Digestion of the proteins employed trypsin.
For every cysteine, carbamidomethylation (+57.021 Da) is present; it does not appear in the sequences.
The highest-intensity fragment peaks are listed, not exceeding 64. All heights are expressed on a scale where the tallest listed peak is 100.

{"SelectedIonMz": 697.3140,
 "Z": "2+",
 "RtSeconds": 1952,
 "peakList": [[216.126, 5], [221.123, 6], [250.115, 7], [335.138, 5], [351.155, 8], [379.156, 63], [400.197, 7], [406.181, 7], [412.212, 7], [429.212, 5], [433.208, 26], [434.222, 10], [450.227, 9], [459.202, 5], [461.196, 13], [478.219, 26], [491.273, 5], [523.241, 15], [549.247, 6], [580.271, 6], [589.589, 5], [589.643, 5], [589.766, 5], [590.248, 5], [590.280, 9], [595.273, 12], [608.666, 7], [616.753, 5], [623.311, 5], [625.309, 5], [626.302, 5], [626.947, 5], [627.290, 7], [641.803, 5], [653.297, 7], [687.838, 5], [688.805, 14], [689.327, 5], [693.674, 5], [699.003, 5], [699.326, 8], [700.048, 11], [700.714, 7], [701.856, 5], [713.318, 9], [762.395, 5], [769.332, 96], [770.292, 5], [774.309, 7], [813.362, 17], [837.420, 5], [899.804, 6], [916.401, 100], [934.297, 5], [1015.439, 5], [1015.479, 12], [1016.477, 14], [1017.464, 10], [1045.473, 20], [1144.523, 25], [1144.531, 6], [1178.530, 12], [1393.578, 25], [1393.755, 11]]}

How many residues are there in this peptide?
12 amino acid residues.

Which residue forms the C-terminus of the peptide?
It is lysine (K).

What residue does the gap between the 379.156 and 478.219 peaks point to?
The match is valine (V): gap 99.063, residue mass 99.068.

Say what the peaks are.
m/z 379.156: b3
m/z 434.222: y4
m/z 461.196: b4-NH3
m/z 478.219: b4
m/z 549.247: y5
m/z 589.766: y10 2+
m/z 688.805: p-NH3 2+
m/z 769.332: y7
m/z 916.401: y8
m/z 1015.479: y9
m/z 1016.477: y9 isotope
m/z 1178.530: y10

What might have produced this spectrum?
TNYVFGYDGTEK, 0.99

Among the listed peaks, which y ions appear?
y4, y5, y7, y8, y9 and y10.

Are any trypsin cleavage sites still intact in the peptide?
None present.